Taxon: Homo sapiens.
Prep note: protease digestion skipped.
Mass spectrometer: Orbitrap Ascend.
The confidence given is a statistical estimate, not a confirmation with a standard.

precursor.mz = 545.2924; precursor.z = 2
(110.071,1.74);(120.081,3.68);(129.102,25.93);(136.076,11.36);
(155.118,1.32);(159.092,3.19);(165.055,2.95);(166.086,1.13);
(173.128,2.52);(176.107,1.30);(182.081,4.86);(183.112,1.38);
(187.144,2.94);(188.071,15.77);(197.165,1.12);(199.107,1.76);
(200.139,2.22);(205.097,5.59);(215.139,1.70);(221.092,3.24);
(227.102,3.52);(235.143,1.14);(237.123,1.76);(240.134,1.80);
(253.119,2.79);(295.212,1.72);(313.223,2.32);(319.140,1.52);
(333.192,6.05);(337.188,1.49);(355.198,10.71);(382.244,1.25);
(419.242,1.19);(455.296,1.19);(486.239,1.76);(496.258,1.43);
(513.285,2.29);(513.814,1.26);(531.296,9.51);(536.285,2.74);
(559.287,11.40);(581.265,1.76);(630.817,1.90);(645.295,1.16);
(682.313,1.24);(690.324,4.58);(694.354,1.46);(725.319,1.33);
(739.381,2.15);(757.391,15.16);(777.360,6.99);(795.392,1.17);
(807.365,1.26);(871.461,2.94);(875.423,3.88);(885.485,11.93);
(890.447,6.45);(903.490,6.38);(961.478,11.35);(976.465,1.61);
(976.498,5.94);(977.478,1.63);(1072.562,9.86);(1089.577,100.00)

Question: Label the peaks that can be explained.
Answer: 205.097: y1 +W | 333.192: y2 +K | 559.287: y4 +PE | 690.324: y5 +M | 777.360: y6 +S | 890.447: y7 +L | 961.478: y8 +A | 200.139: b2 +KA | 313.223: b3 +L | 531.296: b5 +SM | 757.391: b7 +PE | 885.485: b8 +K | 183.112: b2-17 | 295.212: b3-18 | 382.244: b4-18 | 513.285: b5-18 | 739.381: b7-18 | 536.285: precursor-18^2 | 1089.577: precursor | 337.188: internal PEK-18 | 355.198: internal PEK | 486.239: internal MPEK | 159.092: immonium W

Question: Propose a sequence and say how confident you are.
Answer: KALSMPEKW (near certain)

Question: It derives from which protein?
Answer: F-box only protein 7 (FBXO7, Q9Y3I1), residues 220 to 228.

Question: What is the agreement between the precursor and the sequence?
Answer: Error +1.3 ppm vs. calculated m/z 545.2917.

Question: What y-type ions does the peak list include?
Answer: y1, y2, y4, y5, y6, y7 and y8.